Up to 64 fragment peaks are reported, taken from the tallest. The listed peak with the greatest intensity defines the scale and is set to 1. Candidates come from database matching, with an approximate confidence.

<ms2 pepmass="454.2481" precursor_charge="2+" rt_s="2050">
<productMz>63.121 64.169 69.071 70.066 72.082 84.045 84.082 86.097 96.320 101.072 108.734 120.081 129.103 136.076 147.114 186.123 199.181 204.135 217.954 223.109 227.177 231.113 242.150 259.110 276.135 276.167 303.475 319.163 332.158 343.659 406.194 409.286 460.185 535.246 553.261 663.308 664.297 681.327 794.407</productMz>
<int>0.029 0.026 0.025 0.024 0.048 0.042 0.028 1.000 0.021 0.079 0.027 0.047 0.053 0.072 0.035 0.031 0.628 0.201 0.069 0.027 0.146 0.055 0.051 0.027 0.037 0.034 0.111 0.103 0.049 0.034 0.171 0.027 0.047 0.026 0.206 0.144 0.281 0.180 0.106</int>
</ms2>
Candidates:
  IIQFSDGK (99%)
Mods: none | Monoisotopic mass: 906.4811 Da | Precursor mass error: +0.6 ppm | Share of listed intensity explained: 84% | Bonds covered: 7 of 7 | Measured neutral mass: 906.482 Da | Residues whose order the peaks leave open: none
Assigned peaks: imm. Q-NH3 (84.045), imm. K-NH3 (84.082), imm. L/I (86.097), imm. Q (101.072), imm. F (120.081), y1-H2O+ (129.103), y1+ (147.114), y2-H2O+ (186.123), a2+ (199.181), y2+ (204.135), b2+ (227.177), int. IQ (242.150), int. QF (276.135), y3+ (319.163), y6-H2O++ (332.158), y4+ (406.194), y5-H2O+ (535.246), y5+ (553.261), y6-H2O+ (663.308), y6-NH3+ (664.297), y6+ (681.327), y7+ (794.407)

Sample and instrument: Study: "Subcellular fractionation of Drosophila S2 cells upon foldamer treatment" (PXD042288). Species: Drosophila melanogaster. Sample conditions: material: cultured cells; medium: Schneider's Drosophila medium; time: 48 h. The enzyme used for digestion was trypsin. Acquisition details: instrument Q Exactive HF, fragmentation HCD.